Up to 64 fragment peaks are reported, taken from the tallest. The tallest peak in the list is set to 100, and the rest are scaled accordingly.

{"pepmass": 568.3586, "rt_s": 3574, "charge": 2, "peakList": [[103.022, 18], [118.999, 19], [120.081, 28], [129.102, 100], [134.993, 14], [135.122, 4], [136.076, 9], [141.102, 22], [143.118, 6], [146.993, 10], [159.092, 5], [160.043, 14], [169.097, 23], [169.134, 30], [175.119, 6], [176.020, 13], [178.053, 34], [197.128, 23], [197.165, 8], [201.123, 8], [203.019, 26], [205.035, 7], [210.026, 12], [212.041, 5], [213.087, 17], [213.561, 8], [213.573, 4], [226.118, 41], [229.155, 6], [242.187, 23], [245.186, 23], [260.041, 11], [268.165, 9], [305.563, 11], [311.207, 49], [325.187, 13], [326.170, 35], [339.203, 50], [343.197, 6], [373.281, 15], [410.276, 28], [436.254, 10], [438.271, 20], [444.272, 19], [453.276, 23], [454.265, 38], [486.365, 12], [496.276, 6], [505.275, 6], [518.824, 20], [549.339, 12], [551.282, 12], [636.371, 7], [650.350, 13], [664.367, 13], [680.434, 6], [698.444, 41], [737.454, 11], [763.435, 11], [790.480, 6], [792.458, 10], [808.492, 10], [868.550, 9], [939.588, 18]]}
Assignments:
y2 +LL 245.19
y3 +K 373.28
y4 +L 486.37
y6 +PD 698.44
y8 +GL 868.55
y9 +A 939.59
y10²⁺ +P 518.82
b2 +VP 197.13
b3 +A 268.17
b4 +G 325.19
b5 +L 438.27
b7 +PD 650.35
b8 +L 763.44
y6-H2O 680.43
a2 169.13
a5 410.28
int. PAG 226.12
int. LPD 326.17
int. PAGL 339.20
int. PAGLP 436.25
int. PDLK 454.27
int. PAGLPD 551.28
Suggested sequence: VPAGLPDLKLL
How sure: confident
Modifications: none
Theoretical neutral mass: 1134.7012 Da
Error: +1.2 ppm
Matched intensity: 42%
Protein match: Biglycan (Bgn, P28653)
Taxon: Mus musculus
Precursor neutral mass: 1134.703 Da
Order taken from the database: P6-D7

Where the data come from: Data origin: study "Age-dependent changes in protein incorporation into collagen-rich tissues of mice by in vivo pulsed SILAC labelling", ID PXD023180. Source species: Mus musculus. Experimental condition: treatment: pulsed SILAC heavy lysine diet. Protease for the digest: trypsin. Fragmentation: HCD.